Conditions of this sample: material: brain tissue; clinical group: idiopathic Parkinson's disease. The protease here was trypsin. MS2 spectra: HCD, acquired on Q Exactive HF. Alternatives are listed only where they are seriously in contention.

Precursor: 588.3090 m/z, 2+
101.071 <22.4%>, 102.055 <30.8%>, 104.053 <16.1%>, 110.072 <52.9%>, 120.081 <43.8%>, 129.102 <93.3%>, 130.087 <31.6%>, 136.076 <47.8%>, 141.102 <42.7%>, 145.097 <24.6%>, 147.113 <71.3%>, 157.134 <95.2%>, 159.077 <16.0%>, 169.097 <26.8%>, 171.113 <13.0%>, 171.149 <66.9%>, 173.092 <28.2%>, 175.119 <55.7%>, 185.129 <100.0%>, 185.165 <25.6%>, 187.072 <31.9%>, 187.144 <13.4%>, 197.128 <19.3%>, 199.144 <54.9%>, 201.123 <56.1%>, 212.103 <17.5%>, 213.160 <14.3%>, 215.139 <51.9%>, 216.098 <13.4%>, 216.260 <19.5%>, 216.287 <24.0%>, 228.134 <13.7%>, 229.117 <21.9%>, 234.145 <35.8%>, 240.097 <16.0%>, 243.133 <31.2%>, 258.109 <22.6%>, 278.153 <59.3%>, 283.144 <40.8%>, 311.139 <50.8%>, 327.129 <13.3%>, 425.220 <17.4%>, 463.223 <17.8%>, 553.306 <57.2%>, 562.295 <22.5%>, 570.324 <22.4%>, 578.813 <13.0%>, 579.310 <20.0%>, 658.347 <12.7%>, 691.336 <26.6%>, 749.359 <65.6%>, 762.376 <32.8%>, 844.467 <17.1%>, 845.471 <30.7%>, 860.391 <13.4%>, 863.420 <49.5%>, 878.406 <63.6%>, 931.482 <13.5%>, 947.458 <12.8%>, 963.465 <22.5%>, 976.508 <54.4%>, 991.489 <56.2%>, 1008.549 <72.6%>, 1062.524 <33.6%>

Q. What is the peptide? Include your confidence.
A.
1. LALEC(cam)QNISK (very strong, 99%)

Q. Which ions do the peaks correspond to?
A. 101.07 [Q immonium], 102.06 [E immonium], 129.10 [y1-H2O], 130.09 [y1-NH3], 147.11 [y1], 157.13 [a2], 185.13 [b2], 234.15 [y2], 579.31 [precursor-H2O^2+], 749.36 [y6], 860.39 [y7-H2O], 878.41 [y7], 991.49 [y8], 1062.52 [y9]

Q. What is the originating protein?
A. BTB/POZ domain-containing protein 8 (BTBD8, Q5XKL5), residues 1024 to 1033.

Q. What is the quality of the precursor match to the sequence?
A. Error in ppm: +1.6 (calculated m/z 588.3081).

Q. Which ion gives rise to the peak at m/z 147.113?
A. The m/z 147.113 peak is y1, meaning the last residue (K), charge 1+.

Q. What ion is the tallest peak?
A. Ion: b2. m/z: 185.129. Corresponds to the first 2 residues (LA), charge 1+.